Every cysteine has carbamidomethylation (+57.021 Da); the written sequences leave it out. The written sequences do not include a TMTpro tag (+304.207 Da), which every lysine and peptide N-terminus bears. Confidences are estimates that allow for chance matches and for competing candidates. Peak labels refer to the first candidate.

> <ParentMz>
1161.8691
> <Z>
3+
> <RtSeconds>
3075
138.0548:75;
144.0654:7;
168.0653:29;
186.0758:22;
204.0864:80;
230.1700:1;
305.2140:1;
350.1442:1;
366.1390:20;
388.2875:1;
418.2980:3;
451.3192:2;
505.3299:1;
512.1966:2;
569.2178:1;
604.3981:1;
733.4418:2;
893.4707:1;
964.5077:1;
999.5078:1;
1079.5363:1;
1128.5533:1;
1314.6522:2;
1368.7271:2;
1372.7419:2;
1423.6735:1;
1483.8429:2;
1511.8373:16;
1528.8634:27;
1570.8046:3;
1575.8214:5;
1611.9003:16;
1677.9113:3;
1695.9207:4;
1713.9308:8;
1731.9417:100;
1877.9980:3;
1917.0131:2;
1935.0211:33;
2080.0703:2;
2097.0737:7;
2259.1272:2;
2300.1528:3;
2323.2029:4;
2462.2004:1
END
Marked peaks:
* 1731.94 = Y1
* 204.09 = HexNAc oxonium
* 138.05 = HexNAc fragment oxonium
* 1935.02 = Y2
* 168.07 = HexNAc-2H2O oxonium
* 1528.86 = Y0
* 186.08 = HexNAc-H2O oxonium
* 366.14 = HexHexNAc oxonium
* 2097.07 = Y3
* 144.07 = HexNAc fragment oxonium
* 418.30 = b1
* 733.44 = b4
* 2259.13 = Y4
* 451.32 = y1
* 964.51 = b6
* 604.40 = b3
* 893.47 = b5
* 305.21 = tag ion
* 505.33 = b2
Matches: {"LSVECANK, glycosylated (about 1955 Da of glycan, composition uncertain)": 0.90}

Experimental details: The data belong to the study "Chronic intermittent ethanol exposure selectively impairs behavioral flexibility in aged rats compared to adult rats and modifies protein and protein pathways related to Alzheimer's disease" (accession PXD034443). The sample was sourced from Rattus norvegicus. Sample conditions: material: hippocampus; time: young adult (8 weeks old at start); tmt mix: ethanol gavage and water gavage rats; fraction: 24. Protease used: trypsin. Instrument | Q Exactive HF.